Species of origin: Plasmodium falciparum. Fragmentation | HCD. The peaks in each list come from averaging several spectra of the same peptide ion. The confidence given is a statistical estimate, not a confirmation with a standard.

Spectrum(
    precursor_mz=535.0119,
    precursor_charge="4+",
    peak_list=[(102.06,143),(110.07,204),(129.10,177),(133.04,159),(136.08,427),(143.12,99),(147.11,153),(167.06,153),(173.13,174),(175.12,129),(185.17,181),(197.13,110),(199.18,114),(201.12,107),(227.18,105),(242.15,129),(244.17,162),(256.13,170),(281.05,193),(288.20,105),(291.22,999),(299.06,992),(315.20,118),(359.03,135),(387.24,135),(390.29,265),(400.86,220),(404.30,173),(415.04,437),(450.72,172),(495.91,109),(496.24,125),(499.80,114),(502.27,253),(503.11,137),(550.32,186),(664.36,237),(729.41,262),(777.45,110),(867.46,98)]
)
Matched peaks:
  291.22 y1
  390.29 y2
  550.32 y3
  664.36 y4
  777.45 y5
  387.24 b2
  502.27 b3
  102.06 imm. E
  133.04 imm. C(cam)
Match: [+144.1021]-ELDNNENNC[+57.0215]ILNC[+57.0215]VK[+144.1021]
Confidence in the match: 99%
Molecular formula: C81[13C]6H145N25[15N]2O31S2
Monoisotopic mass: 2136.0183 Da
Bonds covered: 7 of 14